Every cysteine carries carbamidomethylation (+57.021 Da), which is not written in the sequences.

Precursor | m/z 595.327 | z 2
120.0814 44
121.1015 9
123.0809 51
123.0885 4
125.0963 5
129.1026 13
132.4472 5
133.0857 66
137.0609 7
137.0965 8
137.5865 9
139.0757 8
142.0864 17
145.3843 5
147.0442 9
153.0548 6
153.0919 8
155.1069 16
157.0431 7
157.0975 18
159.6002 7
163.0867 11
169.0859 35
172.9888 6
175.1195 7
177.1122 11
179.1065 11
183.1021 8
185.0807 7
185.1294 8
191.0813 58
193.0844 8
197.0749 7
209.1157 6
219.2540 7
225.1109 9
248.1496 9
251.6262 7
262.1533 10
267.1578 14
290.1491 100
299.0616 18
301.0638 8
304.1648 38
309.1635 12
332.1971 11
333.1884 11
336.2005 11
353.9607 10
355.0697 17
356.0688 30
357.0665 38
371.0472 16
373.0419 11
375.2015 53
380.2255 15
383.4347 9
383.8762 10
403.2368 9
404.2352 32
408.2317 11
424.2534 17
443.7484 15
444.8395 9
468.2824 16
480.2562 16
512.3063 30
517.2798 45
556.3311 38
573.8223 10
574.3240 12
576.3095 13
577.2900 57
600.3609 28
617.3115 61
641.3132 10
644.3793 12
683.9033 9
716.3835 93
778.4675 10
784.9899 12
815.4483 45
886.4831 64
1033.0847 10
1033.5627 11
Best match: (carb)-LFAVVHFASR (99%)
PTMs: carbamylation on the N-terminus | Share of listed intensity explained: 34% | Bond coverage: 9 of 9
Peak identities:
  120.08 imm F
  129.10 a1
  157.10 b1
  175.12 y1
  262.15 y2
  304.16 b2
  309.16 y5²⁺
  333.19 y3
  336.20 int VVH
  375.20 b3
  408.23 y7²⁺
  443.75 y8²⁺
  480.26 y4
  517.28 y9²⁺
  617.31 y5
  716.38 y6
  815.45 y7
  886.48 y8
  1033.56 y9

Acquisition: The sample was sourced from Homo sapiens. The sample: run type: fraction series; strain: HEK293; material: cells; fraction: 01. Digested with trypsin. Precursors were fragmented using HCD.